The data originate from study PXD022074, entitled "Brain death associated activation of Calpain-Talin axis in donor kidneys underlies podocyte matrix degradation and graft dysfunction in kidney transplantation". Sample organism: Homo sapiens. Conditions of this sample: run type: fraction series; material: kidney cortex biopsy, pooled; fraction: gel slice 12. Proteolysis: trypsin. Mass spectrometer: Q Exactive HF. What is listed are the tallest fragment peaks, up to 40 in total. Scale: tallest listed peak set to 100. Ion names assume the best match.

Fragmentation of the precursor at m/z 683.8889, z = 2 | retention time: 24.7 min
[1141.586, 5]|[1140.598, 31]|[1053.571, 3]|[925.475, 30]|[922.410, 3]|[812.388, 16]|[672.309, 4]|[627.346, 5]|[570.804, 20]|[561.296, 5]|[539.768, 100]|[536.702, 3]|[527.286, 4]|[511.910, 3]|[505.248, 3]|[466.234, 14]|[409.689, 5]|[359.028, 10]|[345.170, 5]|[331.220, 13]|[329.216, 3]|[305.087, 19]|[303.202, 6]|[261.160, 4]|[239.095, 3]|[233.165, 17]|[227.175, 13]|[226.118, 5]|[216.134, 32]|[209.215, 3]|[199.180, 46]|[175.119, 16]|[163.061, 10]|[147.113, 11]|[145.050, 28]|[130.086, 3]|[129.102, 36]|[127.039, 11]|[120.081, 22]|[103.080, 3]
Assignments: 129.102 y1-H2O, 130.086 y1-NH3, 147.113 y1, 199.180 a2, 227.175 b2, 303.202 y3, 329.216 internal ISK, 527.286 y9(2+), 561.296 b10(2+), 570.804 y10(2+), 627.346 y11(2+), 812.388 y7, 925.475 y8, 1053.571 y9, 1140.598 y10
First choice: IISKIENHEGVK
P(correct): 0.99
Intensity explained: 40% | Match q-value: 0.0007 | From protein: Pyruvate kinase PKLR (PKLR, P30613) | Taxon: Homo sapiens | Neutral mass: 1365.763 Da